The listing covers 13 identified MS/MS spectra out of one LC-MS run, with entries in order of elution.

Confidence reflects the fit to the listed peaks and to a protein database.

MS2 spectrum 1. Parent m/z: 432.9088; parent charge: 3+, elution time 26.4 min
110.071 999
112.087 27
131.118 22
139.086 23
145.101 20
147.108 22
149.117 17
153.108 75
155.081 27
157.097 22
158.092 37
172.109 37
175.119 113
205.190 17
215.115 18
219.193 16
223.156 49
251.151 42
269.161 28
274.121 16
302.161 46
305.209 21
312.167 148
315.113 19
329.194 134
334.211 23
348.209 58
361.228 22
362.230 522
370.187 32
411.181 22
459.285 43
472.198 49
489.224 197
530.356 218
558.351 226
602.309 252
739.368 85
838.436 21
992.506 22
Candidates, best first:
* (itraq8)-GPVHLC(cam)PGR (secure, 99%)
Molecular formula: C49[13C]7H93N18[15N]O14S
Bond coverage: 6 of 8
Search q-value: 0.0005
Measured neutral mass: 1295.705 Da
Explained peaks:
110.071 999 imm(H)
112.087 27 imm(R-NH3)
131.118 22 unassigned
139.086 23 unassigned
145.101 20 unassigned
147.108 22 unassigned
149.117 17 unassigned
153.108 75 unassigned
155.081 27 internal PG
157.097 22 unassigned
158.092 37 y1-NH3
172.109 37 unassigned
175.119 113 y1
205.190 17 unassigned
215.115 18 y2-NH3
219.193 16 unassigned
223.156 49 internal HL-CO
251.151 42 internal HL
269.161 28 unassigned
274.121 16 internal LC(cam)
302.161 46 unassigned
305.209 21 unassigned
312.167 148 y3-NH3
315.113 19 internal C(cam)PG
329.194 134 y3
334.211 23 unassigned
348.209 58 b4(2+)
361.228 22 unassigned
362.230 522 unassigned
370.187 32 y6(2+)
411.181 22 internal HLC(cam)
459.285 43 b2
472.198 49 y4-NH3
489.224 197 y4
530.356 218 a3
558.351 226 b3
602.309 252 y5
739.368 85 y6
838.436 21 y7
992.506 22 unassigned

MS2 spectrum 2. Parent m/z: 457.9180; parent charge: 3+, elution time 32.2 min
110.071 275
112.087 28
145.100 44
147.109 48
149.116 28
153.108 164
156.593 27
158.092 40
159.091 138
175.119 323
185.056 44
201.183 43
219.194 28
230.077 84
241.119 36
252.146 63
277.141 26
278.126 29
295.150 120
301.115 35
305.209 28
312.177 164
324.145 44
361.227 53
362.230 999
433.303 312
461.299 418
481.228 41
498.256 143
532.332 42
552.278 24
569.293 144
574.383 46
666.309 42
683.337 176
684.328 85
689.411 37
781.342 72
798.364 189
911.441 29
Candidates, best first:
* (itraq8)-GVLN(deam)NAWHR (secure, 98%)
Molecular formula: C54[13C]7H94N19[15N]O16
Bond coverage: 8 of 8
Measured neutral mass: 1370.732 Da
Explained peaks:
110.071 275 imm(H)
112.087 28 imm(R-NH3)
145.100 44 unassigned
147.109 48 unassigned
149.116 28 unassigned
153.108 164 unassigned
156.593 27 y2(2+)
158.092 40 y1-NH3
159.091 138 imm(W)
175.119 323 y1
185.056 44 unassigned
201.183 43 unassigned
219.194 28 unassigned
230.077 84 internal N(deam)N
241.119 36 y3-NH3(2+)
252.146 63 unassigned
277.141 26 unassigned
278.126 29 unassigned
295.150 120 y2-NH3
301.115 35 internal N(deam)NA
305.209 28 unassigned
312.177 164 y2
324.145 44 internal WH
361.227 53 unassigned
362.230 999 b1
433.303 312 a2
461.299 418 b2
481.228 41 y3-NH3
498.256 143 y3
532.332 42 unassigned
552.278 24 unassigned
569.293 144 y4
574.383 46 b3
666.309 42 y5-NH3
683.337 176 y5
684.328 85 unassigned
689.411 37 b4
781.342 72 y6-NH3
798.364 189 y6
911.441 29 y7

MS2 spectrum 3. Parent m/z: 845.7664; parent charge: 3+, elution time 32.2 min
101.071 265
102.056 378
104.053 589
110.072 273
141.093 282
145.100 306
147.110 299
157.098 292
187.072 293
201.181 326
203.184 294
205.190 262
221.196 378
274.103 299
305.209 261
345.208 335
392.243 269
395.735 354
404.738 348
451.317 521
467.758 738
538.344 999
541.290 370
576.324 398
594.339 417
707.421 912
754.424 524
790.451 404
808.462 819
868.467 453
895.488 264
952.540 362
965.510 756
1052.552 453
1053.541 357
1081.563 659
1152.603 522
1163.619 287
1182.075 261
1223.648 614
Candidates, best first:
* (itraq8)-STTLTSGEAAMQSPNSESK(itraq8) with an M+1 precursor (secure, 99%)
Molecular formula: C90[13C]14H176N28[15N]2O40S
Bond coverage: 14 of 18
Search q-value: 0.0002
Measured neutral mass: 2534.277 Da (M+1 peak)
Explained peaks:
101.071 265 imm(Q)
102.056 378 imm(E)
104.053 589 imm(M)
110.072 273 unassigned
141.093 282 unassigned
145.100 306 unassigned
147.110 299 unassigned
157.098 292 unassigned
187.072 293 internal GE
201.181 326 unassigned
203.184 294 unassigned
205.190 262 unassigned
221.196 378 unassigned
274.103 299 internal SGE
305.209 261 unassigned
345.208 335 unassigned
392.243 269 b1
395.735 354 unassigned
404.738 348 unassigned
451.317 521 y1
467.758 738 unassigned
538.344 999 y2
541.290 370 unassigned
576.324 398 b3-H2O
594.339 417 b3
707.421 912 b4
754.424 524 y4
790.451 404 b5-H2O
808.462 819 b5
868.467 453 y5
895.488 264 b6
952.540 362 unassigned
965.510 756 y6
1052.552 453 y7
1053.541 357 unassigned
1081.563 659 b8
1152.603 522 b9
1163.619 287 unassigned
1182.075 261 unassigned
1223.648 614 b10

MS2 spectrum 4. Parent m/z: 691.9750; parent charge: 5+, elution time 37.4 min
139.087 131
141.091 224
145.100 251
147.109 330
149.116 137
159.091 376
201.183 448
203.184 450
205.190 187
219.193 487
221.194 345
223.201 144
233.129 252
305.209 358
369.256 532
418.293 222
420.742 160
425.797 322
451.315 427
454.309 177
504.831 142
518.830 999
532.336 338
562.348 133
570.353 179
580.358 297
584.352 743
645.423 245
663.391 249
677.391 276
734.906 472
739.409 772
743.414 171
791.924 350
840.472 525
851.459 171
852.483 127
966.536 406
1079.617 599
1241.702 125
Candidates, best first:
* (itraq8)-K(itraq8)LGEMWN(deam)NTAADDK(itraq8)QPYEK(itraq8) (probable, 90%)
* (itraq8)-K(itraq8)LGEMWNN(deam)TAADDK(itraq8)QPYEK(itraq8) (outside chance, 10%)
The doubt is over which residue is modified.
Molecular formula: C125[13C]28H243N37[15N]4O46S
Bond coverage: 13 of 18
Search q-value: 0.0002
Measured neutral mass: 3454.839 Da
Explained peaks (top candidate):
139.087 131 unassigned
141.091 224 unassigned
145.100 251 unassigned
147.109 330 unassigned
149.116 137 unassigned
159.091 376 imm(W)
201.183 448 unassigned
203.184 450 unassigned
205.190 187 unassigned
219.193 487 unassigned
221.194 345 unassigned
223.201 144 unassigned
233.129 252 unassigned
305.209 358 tag ion
369.256 532 b1(2+)
418.293 222 unassigned
420.742 160 y4(2+)
425.797 322 b2(2+)
451.315 427 y1
454.309 177 b3(2+)
504.831 142 unassigned
518.830 999 b4(2+)
532.336 338 unassigned
562.348 133 y2-H2O
570.353 179 unassigned
580.358 297 y2
584.352 743 b5(2+)
645.423 245 unassigned
663.391 249 unassigned
677.391 276 b6(2+)
734.906 472 b7(2+)
739.409 772 unassigned
743.414 171 y3
791.924 350 b8(2+)
840.472 525 y4
851.459 171 y9(2+)
852.483 127 unassigned
966.536 406 unassigned
1079.617 599 unassigned
1241.702 125 unassigned

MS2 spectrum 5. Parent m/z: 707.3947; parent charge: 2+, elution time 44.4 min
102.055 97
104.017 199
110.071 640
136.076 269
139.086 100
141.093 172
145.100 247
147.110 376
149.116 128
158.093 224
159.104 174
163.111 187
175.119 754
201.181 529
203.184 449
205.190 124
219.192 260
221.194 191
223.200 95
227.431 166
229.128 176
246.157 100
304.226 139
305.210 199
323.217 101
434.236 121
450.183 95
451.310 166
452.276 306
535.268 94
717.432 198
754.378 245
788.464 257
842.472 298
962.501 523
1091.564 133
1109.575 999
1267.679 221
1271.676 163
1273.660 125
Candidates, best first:
* (itraq8)-FC(pam)AGILSTAR (probable, 90%)
Molecular formula: C55[13C]7H104N17[15N]O17S
Bond coverage: 7 of 9
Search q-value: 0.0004
Taxon: Capra hircus
Measured neutral mass: 1412.775 Da
Explained peaks:
102.055 97 unassigned
104.017 199 unassigned
110.071 640 unassigned
136.076 269 unassigned
139.086 100 unassigned
141.093 172 unassigned
145.100 247 unassigned
147.110 376 unassigned
149.116 128 unassigned
158.093 224 y1-NH3
159.104 174 unassigned
163.111 187 unassigned
175.119 754 y1
201.181 529 unassigned
203.184 449 unassigned
205.190 124 unassigned
219.192 260 unassigned
221.194 191 unassigned
223.200 95 unassigned
227.431 166 unassigned
229.128 176 y2-NH3
246.157 100 y2
304.226 139 unassigned
305.210 199 unassigned
323.217 101 unassigned
434.236 121 y4
450.183 95 unassigned
451.310 166 unassigned
452.276 306 b1
535.268 94 unassigned
717.432 198 y7
754.378 245 b4
788.464 257 y8
842.472 298 unassigned
962.501 523 y9
1091.564 133 unassigned
1109.575 999 unassigned
1267.679 221 unassigned
1271.676 163 unassigned
1273.660 125 unassigned

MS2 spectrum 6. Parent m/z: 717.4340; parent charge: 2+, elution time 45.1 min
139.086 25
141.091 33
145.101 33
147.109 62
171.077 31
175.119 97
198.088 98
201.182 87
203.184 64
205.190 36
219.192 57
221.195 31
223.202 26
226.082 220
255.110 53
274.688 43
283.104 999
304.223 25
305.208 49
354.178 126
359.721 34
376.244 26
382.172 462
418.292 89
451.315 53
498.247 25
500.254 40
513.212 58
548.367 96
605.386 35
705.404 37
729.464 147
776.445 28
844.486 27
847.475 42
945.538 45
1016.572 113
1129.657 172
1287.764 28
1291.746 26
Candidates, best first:
* (itraq8)-LATN(deam)AAVTVLR (secure, 99%)
Molecular formula: C56[13C]7H112N17[15N]O19
Bond coverage: 7 of 10
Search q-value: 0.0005
Taxon: Capra hircus
Measured neutral mass: 1432.853 Da
Explained peaks:
139.086 25 unassigned
141.091 33 unassigned
145.101 33 unassigned
147.109 62 unassigned
171.077 31 unassigned
175.119 97 y1
198.088 98 unassigned
201.182 87 unassigned
203.184 64 unassigned
205.190 36 unassigned
219.192 57 unassigned
221.195 31 unassigned
223.202 26 unassigned
226.082 220 unassigned
255.110 53 unassigned
274.688 43 unassigned
283.104 999 unassigned
304.223 25 unassigned
305.208 49 unassigned
354.178 126 unassigned
359.721 34 unassigned
376.244 26 unassigned
382.172 462 unassigned
418.292 89 b1
451.315 53 unassigned
498.247 25 unassigned
500.254 40 unassigned
513.212 58 unassigned
548.367 96 unassigned
605.386 35 unassigned
705.404 37 b4
729.464 147 y7
776.445 28 b5
844.486 27 y8
847.475 42 b6
945.538 45 y9
1016.572 113 y10
1129.657 172 b9-NH3
1287.764 28 unassigned
1291.746 26 unassigned

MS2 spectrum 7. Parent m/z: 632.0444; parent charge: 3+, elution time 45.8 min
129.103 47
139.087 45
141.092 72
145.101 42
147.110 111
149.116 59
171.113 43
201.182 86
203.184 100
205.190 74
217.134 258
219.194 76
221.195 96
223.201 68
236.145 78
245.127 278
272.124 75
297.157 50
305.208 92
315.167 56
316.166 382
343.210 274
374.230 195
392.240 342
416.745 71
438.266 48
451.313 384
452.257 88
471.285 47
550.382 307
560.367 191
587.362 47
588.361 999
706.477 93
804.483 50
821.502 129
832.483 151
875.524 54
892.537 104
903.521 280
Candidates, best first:
* (itraq8)-SPVPFAVAN(deam)GVVK(itraq8) (probable, 90%)
Molecular formula: C74[13C]14H144N20[15N]2O23
Bond coverage: 9 of 12
Measured neutral mass: 1893.111 Da
Explained peaks:
129.103 47 unassigned
139.087 45 unassigned
141.092 72 unassigned
145.101 42 unassigned
147.110 111 unassigned
149.116 59 unassigned
171.113 43 internal AV
201.182 86 unassigned
203.184 100 unassigned
205.190 74 unassigned
217.134 258 internal PF-CO
219.194 76 unassigned
221.195 96 unassigned
223.201 68 unassigned
236.145 78 unassigned
245.127 278 internal PF
272.124 75 internal N(deam)GV
297.157 50 unassigned
305.208 92 unassigned
315.167 56 unassigned
316.166 382 internal PFA
343.210 274 unassigned
374.230 195 unassigned
392.240 342 b1
416.745 71 unassigned
438.266 48 y6-NH3(2+)
451.313 384 y1
452.257 88 unassigned
471.285 47 b2-H2O
550.382 307 y2
560.367 191 a3
587.362 47 unassigned
588.361 999 b3
706.477 93 y4
804.483 50 y5-NH3
821.502 129 y5
832.483 151 b5
875.524 54 y6-NH3
892.537 104 y6
903.521 280 b6

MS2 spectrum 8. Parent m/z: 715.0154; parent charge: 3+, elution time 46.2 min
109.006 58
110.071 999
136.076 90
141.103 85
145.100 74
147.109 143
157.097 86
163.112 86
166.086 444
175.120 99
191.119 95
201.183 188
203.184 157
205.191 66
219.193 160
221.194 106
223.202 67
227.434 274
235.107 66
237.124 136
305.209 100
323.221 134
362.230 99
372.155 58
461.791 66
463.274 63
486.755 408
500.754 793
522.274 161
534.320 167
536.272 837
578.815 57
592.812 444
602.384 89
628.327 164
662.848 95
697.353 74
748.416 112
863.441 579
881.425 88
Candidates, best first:
* (itraq8)-GTAVDDHALASSNTDFAF (secure, 99%)
Molecular formula: C86[13C]7H139N24[15N]O33
Bond coverage: 11 of 17
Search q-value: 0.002
Taxon: Capra hircus
Measured neutral mass: 2142.024 Da
Explained peaks:
109.006 58 unassigned
110.071 999 imm(H)
136.076 90 unassigned
141.103 85 unassigned
145.100 74 unassigned
147.109 143 unassigned
157.097 86 unassigned
163.112 86 unassigned
166.086 444 y1
175.120 99 unassigned
191.119 95 unassigned
201.183 188 unassigned
203.184 157 unassigned
205.191 66 unassigned
219.193 160 unassigned
221.194 106 unassigned
223.202 67 unassigned
227.434 274 unassigned
235.107 66 unassigned
237.124 136 y2
305.209 100 unassigned
323.221 134 unassigned
362.230 99 b1
372.155 58 unassigned
461.791 66 unassigned
463.274 63 b2
486.755 408 unassigned
500.754 793 b7(2+)
522.274 161 unassigned
534.320 167 b3
536.272 837 b8(2+)
578.815 57 unassigned
592.812 444 b9(2+)
602.384 89 unassigned
628.327 164 b10(2+)
662.848 95 b11-H2O(2+)
697.353 74 unassigned
748.416 112 b5
863.441 579 b6
881.425 88 unassigned

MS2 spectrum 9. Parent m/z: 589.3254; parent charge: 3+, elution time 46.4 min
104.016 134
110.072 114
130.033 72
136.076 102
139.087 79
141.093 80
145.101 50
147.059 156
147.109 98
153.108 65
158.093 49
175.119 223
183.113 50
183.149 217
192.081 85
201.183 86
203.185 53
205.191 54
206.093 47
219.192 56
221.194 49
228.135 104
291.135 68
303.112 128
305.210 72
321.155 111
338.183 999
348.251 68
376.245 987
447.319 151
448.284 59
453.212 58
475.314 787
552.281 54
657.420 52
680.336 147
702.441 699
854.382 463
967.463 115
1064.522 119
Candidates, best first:
* (itraq8)-AVLNPLC(pam)QVDYR (probable, 90%)
Molecular formula: C71[13C]7H128N21[15N]O22S
Bond coverage: 10 of 11
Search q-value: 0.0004
Measured neutral mass: 1764.954 Da
Explained peaks:
104.016 134 unassigned
110.072 114 unassigned
130.033 72 unassigned
136.076 102 imm(Y)
139.087 79 unassigned
141.093 80 unassigned
145.101 50 unassigned
147.059 156 unassigned
147.109 98 unassigned
153.108 65 unassigned
158.093 49 y1-NH3
175.119 223 y1
183.113 50 unassigned
183.149 217 unassigned
192.081 85 unassigned
201.183 86 unassigned
203.185 53 unassigned
205.191 54 unassigned
206.093 47 unassigned
219.192 56 unassigned
221.194 49 unassigned
228.135 104 internal LN
291.135 68 unassigned
303.112 128 internal C(pam)Q
305.210 72 tag ion
321.155 111 y2-NH3
338.183 999 y2
348.251 68 a1
376.245 987 b1
447.319 151 a2
448.284 59 unassigned
453.212 58 y3
475.314 787 b2
552.281 54 y4
657.420 52 unassigned
680.336 147 y5
702.441 699 b4
854.382 463 y6
967.463 115 y7
1064.522 119 y8

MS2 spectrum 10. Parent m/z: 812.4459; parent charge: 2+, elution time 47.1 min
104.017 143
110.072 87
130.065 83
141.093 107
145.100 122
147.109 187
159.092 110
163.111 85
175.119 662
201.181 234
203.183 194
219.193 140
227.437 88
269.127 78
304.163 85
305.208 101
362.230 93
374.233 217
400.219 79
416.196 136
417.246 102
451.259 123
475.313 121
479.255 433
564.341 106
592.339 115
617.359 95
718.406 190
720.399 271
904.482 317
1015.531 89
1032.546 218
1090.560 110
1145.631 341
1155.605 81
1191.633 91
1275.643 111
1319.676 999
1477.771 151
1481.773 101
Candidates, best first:
* (itraq8)-C(pam)LQWTTVIER (probable, 90%)
Molecular formula: C65[13C]7H118N19[15N]O20S
Bond coverage: 8 of 9
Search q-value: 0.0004
Measured neutral mass: 1622.877 Da
Explained peaks:
104.017 143 unassigned
110.072 87 unassigned
130.065 83 unassigned
141.093 107 unassigned
145.100 122 unassigned
147.109 187 unassigned
159.092 110 imm(W)
163.111 85 unassigned
175.119 662 y1
201.181 234 unassigned
203.183 194 unassigned
219.193 140 unassigned
227.437 88 unassigned
269.127 78 unassigned
304.163 85 y2
305.208 101 unassigned
362.230 93 unassigned
374.233 217 unassigned
400.219 79 y3-NH3
416.196 136 unassigned
417.246 102 y3
451.259 123 a1
475.313 121 unassigned
479.255 433 b1
564.341 106 a2
592.339 115 b2
617.359 95 y5
718.406 190 y6
720.399 271 b3
904.482 317 y7
1015.531 89 y8-NH3
1032.546 218 y8
1090.560 110 b6-H2O
1145.631 341 y9
1155.605 81 unassigned
1191.633 91 unassigned
1275.643 111 unassigned
1319.676 999 unassigned
1477.771 151 unassigned
1481.773 101 unassigned

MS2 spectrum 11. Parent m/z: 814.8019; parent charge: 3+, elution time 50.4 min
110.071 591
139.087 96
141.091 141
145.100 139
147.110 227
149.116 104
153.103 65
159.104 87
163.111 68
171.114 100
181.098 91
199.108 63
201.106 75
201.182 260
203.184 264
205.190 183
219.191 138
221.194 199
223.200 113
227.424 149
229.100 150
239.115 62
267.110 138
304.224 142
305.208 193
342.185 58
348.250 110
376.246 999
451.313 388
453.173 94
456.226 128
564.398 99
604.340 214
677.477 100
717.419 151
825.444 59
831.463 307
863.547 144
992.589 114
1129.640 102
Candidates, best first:
* (itraq8)-APMLNPTLGIHEADLLK(itraq8) with an M+1 precursor (secure, 99%)
Molecular formula: C96[13C]14H185N27[15N]2O30S
Bond coverage: 11 of 16
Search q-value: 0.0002
Measured neutral mass: 2441.384 Da (M+1 peak)
Explained peaks:
110.071 591 imm(H)
139.087 96 unassigned
141.091 141 unassigned
145.100 139 unassigned
147.110 227 unassigned
149.116 104 unassigned
153.103 65 unassigned
159.104 87 unassigned
163.111 68 unassigned
171.114 100 unassigned
181.098 91 unassigned
199.108 63 internal PT
201.106 75 unassigned
201.182 260 unassigned
203.184 264 unassigned
205.190 183 unassigned
219.191 138 unassigned
221.194 199 unassigned
223.200 113 unassigned
227.424 149 unassigned
229.100 150 internal PM
239.115 62 unassigned
267.110 138 unassigned
304.224 142 unassigned
305.208 193 tag ion
342.185 58 unassigned
348.250 110 a1
376.246 999 b1
451.313 388 y1
453.173 94 unassigned
456.226 128 internal PMLN
564.398 99 y2
604.340 214 b3
677.477 100 y3
717.419 151 b4
825.444 59 b13(2+)
831.463 307 b5
863.547 144 y5
992.589 114 y6
1129.640 102 y7

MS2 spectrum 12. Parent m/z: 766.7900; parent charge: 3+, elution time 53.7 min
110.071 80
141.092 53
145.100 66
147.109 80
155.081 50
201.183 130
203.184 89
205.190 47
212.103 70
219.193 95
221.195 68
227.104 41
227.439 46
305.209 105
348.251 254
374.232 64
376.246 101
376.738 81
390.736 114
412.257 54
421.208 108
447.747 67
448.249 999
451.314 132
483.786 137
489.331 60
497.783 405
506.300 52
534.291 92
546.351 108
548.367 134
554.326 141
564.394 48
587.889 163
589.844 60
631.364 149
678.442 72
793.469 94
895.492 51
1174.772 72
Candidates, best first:
* (itraq8)-AIGPHDVLATLLN(deam)NLK(itraq8) (probable, 95%)
Molecular formula: C90[13C]14H176N26[15N]2O29
Bond coverage: 11 of 15
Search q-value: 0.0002
Measured neutral mass: 2297.348 Da
Explained peaks:
110.071 80 imm(H)
141.092 53 unassigned
145.100 66 unassigned
147.109 80 unassigned
155.081 50 internal GP
201.183 130 unassigned
203.184 89 unassigned
205.190 47 unassigned
212.103 70 unassigned
219.193 95 unassigned
221.195 68 unassigned
227.104 41 unassigned
227.439 46 unassigned
305.209 105 tag ion
348.251 254 a1
374.232 64 unassigned
376.246 101 b1
376.738 81 unassigned
390.736 114 b5(2+)
412.257 54 unassigned
421.208 108 unassigned
447.747 67 unassigned
448.249 999 b6(2+)
451.314 132 y1
483.786 137 unassigned
489.331 60 b2
497.783 405 b7(2+)
506.300 52 unassigned
534.291 92 unassigned
546.351 108 b3
548.367 134 unassigned
554.326 141 b8(2+)
564.394 48 unassigned
587.889 163 unassigned
589.844 60 b9(2+)
631.364 149 b10-H2O(2+)
678.442 72 y3
793.469 94 y4
895.492 51 b6
1174.772 72 unassigned

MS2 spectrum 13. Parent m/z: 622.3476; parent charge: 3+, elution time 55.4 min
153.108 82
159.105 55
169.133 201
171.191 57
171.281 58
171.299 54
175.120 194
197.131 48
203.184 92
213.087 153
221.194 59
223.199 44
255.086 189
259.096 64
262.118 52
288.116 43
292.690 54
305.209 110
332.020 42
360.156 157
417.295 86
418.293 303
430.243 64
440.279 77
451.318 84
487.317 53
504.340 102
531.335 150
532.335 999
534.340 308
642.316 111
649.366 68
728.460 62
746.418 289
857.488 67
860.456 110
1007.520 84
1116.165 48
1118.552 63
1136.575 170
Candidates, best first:
* (itraq8)-INPVEFNPDFIVR with an M+1 precursor (secure, 99%)
Molecular formula: C80[13C]7H134N21[15N]O23
Bond coverage: 9 of 12
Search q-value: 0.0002
Taxon: Capra hircus
Measured neutral mass: 1864.021 Da (M+1 peak)
Explained peaks:
153.108 82 unassigned
159.105 55 unassigned
169.133 201 unassigned
171.191 57 unassigned
171.281 58 unassigned
171.299 54 unassigned
175.120 194 y1
197.131 48 unassigned
203.184 92 unassigned
213.087 153 internal PD
221.194 59 unassigned
223.199 44 unassigned
255.086 189 unassigned
259.096 64 unassigned
262.118 52 internal FN
288.116 43 unassigned
292.690 54 unassigned
305.209 110 unassigned
332.020 42 unassigned
360.156 157 internal PDF
417.295 86 unassigned
418.293 303 b1
430.243 64 unassigned
440.279 77 unassigned
451.318 84 unassigned
487.317 53 unassigned
504.340 102 a2
531.335 150 unassigned
532.335 999 b2
534.340 308 y4
642.316 111 unassigned
649.366 68 y5
728.460 62 b4
746.418 289 y6
857.488 67 b5
860.456 110 y7
1007.520 84 y8
1116.165 48 unassigned
1118.552 63 y9-H2O
1136.575 170 y9

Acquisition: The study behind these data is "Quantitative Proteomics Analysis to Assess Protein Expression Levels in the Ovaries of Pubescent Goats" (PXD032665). This sample is of Capra hircus origin. Sample conditions: strain: Anhui white goat; material: ovary; itraq mix: prepubertal and pubertal ovaries. Enzyme: trypsin. Acquired on Q Exactive HF.